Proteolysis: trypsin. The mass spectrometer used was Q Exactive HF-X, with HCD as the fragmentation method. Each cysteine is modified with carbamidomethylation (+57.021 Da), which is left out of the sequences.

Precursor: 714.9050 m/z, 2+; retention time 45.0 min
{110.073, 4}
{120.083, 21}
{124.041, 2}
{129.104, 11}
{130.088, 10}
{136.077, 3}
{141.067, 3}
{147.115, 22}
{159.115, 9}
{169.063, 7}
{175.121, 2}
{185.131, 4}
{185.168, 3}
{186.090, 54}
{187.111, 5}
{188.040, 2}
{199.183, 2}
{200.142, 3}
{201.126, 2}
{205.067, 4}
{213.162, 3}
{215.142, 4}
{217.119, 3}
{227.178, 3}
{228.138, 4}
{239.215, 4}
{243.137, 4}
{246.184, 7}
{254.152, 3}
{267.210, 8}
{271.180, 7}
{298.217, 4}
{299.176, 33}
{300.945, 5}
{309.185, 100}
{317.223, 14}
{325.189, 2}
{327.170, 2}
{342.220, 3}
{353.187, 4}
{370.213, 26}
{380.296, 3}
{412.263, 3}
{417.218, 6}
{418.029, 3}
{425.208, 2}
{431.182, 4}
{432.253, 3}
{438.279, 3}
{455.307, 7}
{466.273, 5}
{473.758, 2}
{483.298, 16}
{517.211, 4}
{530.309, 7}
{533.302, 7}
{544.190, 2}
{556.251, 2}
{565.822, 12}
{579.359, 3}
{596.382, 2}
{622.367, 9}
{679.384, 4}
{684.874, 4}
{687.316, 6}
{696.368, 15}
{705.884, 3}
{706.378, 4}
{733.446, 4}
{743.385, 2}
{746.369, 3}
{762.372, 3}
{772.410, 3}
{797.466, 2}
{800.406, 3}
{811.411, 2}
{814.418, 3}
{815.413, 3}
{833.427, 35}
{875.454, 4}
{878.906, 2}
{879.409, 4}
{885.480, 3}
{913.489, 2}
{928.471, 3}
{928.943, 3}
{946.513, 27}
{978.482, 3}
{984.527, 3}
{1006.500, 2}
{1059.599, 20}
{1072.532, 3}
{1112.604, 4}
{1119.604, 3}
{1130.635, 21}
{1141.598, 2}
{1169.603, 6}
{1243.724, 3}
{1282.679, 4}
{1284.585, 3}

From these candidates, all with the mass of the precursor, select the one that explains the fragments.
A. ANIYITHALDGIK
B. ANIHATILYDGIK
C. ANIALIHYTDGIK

ANIALIHYTDGIK, option C.

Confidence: confident
Assigned peaks:
147.12,y1
317.22,y3
432.25,y4
533.30,y5
696.37,y6
833.43,y7
417.22,y7++
946.51,y8
473.76,y8++
1059.60,y9
530.31,y9++
1130.64,y10
565.82,y10++
1243.72,y11
622.37,y11++
679.38,y12++
186.09,b2
299.18,b3
370.21,b4
483.30,b5
596.38,b6
733.45,b7
1169.60,b11
129.10,y1-H2O
130.09,y1-NH3
815.41,y7-H2O
169.06,b2-NH3
353.19,b4-NH3
466.27,b5-NH3
579.36,b6-NH3
271.18,a3
342.22,a4
455.31,a5
185.13,IA internal
199.18,LI-CO internal
200.14,NI-CO internal
227.18,LI internal
228.14,NI internal
298.22,IAL internal
412.26,NIAL internal
517.21,HYTD internal
110.07,imm(H)
136.08,imm(Y)